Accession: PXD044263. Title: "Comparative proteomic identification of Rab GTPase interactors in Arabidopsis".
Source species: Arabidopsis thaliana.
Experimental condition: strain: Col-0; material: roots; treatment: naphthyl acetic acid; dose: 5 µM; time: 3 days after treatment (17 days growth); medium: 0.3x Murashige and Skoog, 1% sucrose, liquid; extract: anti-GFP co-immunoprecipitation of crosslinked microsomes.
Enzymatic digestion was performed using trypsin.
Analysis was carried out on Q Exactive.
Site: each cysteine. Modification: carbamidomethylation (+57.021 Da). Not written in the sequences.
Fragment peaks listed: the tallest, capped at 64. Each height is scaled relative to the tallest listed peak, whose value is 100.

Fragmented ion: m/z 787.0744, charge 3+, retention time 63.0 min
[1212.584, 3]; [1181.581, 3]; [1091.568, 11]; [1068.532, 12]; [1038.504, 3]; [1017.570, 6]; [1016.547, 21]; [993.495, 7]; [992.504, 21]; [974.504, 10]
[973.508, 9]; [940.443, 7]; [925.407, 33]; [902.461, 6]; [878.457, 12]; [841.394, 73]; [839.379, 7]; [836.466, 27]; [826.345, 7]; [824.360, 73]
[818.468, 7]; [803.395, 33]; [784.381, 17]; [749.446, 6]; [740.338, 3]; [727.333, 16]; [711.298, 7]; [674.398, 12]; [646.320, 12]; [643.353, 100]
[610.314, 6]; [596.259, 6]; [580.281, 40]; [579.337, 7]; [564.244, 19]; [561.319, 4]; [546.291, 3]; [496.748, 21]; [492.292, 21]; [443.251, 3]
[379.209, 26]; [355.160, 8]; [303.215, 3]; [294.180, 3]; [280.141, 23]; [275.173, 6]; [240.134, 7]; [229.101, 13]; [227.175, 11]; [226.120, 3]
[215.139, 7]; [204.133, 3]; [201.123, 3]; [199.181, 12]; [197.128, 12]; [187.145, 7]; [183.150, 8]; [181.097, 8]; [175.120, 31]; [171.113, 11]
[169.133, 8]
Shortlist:
  AAHVISIGSPTLSSLTPYCEAGK, fairly high
Matched intensity: 29%; Bonds covered: 9 of 22; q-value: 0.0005; Observed mass: 2358.201 Da; Order taken from the database: A1-H3, S6-S9, P10-L15, P17-Y18, C19-E20, G22-K23
Peaks accounted for: {"y2+": 204.13, "y3+": 275.17, "y5+": 564.24, "y7+": 824.36, "y8+": 925.41, "b3+": 280.14, "b4+": 379.21, "b5+": 492.29, "b9+": 836.47, "b6-H2O+": 561.32, "b7-H2O+": 674.40, "b11-H2O+": 1016.55}